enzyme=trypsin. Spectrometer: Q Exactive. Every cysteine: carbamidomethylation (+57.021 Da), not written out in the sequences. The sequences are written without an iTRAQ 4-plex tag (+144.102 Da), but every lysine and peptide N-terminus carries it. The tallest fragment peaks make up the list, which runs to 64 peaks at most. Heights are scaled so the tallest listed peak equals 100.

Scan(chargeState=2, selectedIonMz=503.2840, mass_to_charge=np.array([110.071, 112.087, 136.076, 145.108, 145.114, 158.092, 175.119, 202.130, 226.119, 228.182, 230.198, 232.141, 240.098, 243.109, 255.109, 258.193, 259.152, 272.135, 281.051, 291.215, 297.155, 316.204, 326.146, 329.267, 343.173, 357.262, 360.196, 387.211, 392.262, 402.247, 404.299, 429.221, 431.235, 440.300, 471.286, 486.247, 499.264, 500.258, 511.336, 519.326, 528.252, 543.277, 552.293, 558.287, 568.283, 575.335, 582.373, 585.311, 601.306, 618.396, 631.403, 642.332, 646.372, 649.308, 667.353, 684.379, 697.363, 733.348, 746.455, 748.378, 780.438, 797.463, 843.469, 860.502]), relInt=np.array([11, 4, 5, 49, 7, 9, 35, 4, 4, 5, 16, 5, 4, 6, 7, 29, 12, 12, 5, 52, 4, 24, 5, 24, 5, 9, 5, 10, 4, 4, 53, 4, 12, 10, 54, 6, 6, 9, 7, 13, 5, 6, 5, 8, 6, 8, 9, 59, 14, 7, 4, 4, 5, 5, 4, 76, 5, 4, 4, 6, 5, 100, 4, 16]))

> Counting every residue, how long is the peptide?
The peptide has 8 residues.

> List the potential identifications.
#1 LVM[+15.9949]AAANR - 99%

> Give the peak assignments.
{"175.119": "y1", "360.196": "y3", "431.235": "y4", "649.308": "y6", "748.378": "y7", "258.193": "b1", "357.262": "b2", "575.335": "b4", "646.372": "b5", "158.092": "y1-NH3", "272.135": "y2-NH3", "343.173": "y3-NH3", "585.311": "y6-CH4SO", "684.379": "y7-CH4SO", "440.300": "b3-CH4SO", "511.336": "b4-CH4SO", "582.373": "b5-CH4SO", "230.198": "a1", "329.267": "a2", "471.286": "prec-CH4SO^2", "112.087": "immonium R-NH3", "145.108": "cleaved tag"}

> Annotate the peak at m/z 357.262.
Ion: b2. m/z: 357.262. Corresponds to the first 2 residues (LV), charge 1+.